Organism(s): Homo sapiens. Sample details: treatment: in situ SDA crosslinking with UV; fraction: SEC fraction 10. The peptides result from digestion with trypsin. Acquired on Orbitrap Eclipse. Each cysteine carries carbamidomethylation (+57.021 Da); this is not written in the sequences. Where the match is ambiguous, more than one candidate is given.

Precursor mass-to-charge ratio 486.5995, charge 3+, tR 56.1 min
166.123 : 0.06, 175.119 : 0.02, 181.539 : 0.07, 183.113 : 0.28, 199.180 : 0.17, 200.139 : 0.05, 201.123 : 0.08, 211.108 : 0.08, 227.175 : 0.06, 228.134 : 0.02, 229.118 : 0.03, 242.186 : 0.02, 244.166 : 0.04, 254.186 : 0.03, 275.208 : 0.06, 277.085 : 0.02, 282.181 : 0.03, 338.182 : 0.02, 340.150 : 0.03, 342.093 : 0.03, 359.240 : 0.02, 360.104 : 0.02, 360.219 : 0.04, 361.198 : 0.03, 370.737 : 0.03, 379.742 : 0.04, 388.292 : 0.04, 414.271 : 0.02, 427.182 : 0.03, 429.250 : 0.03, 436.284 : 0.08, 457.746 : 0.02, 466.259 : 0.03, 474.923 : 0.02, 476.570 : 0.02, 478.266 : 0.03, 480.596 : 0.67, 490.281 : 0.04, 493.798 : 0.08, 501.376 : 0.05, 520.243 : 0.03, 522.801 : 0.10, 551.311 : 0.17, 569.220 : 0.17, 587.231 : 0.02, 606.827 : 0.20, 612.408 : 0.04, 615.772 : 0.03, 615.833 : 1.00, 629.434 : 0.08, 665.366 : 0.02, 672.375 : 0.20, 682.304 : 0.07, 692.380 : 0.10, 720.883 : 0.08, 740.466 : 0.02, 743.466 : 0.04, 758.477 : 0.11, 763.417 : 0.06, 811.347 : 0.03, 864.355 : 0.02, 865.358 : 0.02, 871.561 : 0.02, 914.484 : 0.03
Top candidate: QVEDDIQ(deam)QLLKK (very strong)
Mods: deamidation on Q7 | Molecular formula: C63H108N16O23 | Bonds covered: 10 of 11 | Protein: 26S proteasome regulatory subunit 7 (PSMC2, P35998) | Organism: Homo sapiens | Observed mass: 1456.777 Da
What each peak is: [(199.180, "int LL-28"), (200.139, "a2"), (201.123, "int VE-28"), (211.108, "b2-17"), (227.175, "int LL"), (228.134, "b2"), (229.118, "int VE"), (242.186, "int LK"), (275.208, "y2"), (340.150, "b3-17"), (342.093, "int EDD-18"), (360.104, "int EDD"), (379.742, "y6^2"), (388.292, "y3"), (436.284, "y7^2"), (480.596, "prec-18^3"), (493.798, "y8^2"), (501.376, "y4"), (551.311, "y9^2"), (569.220, "b5-18"), (587.231, "b5"), (606.827, "y10-18^2"), (612.408, "y5-17"), (615.833, "y10^2"), (629.434, "y5"), (665.366, "y11^2"), (682.304, "b6-18"), (758.477, "y6"), (811.347, "b7-18"), (871.561, "y7")]